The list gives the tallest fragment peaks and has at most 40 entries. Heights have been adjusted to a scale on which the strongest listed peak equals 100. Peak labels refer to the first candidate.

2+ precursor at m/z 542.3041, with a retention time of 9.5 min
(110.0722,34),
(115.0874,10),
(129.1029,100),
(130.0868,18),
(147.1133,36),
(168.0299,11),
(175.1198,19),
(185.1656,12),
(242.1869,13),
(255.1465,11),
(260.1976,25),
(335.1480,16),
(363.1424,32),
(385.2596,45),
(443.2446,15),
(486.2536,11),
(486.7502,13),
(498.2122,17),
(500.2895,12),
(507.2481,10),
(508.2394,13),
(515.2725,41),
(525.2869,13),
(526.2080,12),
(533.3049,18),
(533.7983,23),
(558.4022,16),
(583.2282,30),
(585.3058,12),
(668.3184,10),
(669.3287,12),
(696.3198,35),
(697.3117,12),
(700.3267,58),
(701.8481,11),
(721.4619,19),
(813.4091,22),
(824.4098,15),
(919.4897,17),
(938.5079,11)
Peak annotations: y1 (147.1133), y2 (260.1976), y5 (558.4022), y6 (721.4619), b4 (363.1424), b5 (526.2080), b6 (583.2282), b7 (696.3198), b8 (824.4098), y1-H2O (129.1029), y1-NH3 (130.0868), y2-H2O (242.1869), b9-H2O (919.4897), a4 (335.1480), a5 (498.2122), a7 (668.3184), parent-H2O++ (533.3049), imm H (110.0722)
Call: [Gln->pyro-Glu]-QGGHYGIKLK
How sure: 99%
Modifications: cyclisation to pyroglutamate on the N-terminus
Precursor error: +5.9 ppm
Share of listed intensity explained: 54%
Organism: Acididesulfobacillus acetoxydans
Order taken from the database: Q1-H4

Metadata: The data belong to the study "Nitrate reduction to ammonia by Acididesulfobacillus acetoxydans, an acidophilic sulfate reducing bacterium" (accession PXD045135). The specimen is from Acididesulfobacillus acetoxydans. Experimental condition: strain: DSM 29876; material: cells; medium: anoxic basal medium with glycerol and yeast extract; time: mid-exponential phase; treatment: sulfate as electron acceptor (20 mM sulfate). enzyme=trypsin. The measurements used Orbitrap Exploris 480 as the mass spectrometer and HCD for fragmentation.